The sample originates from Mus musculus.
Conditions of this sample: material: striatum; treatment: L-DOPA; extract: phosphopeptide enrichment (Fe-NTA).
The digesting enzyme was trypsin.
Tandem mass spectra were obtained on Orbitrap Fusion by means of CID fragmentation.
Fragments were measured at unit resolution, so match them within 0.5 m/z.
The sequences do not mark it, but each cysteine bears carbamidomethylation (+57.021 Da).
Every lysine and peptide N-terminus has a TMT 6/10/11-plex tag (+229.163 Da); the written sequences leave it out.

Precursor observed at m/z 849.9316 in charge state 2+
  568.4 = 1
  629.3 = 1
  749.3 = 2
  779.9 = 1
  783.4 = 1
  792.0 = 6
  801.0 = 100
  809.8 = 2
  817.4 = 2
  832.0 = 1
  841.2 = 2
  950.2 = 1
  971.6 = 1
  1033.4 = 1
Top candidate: RLS[Phospho]GGAVPSASMTR 0.60 or something unlisted 0.40
Precursor neutral mass: 1697.849 Da
Fragment ions:
ion	m/z
b3-H3PO4	568.4
y7	749.3
precursor-H3PO4++	801.0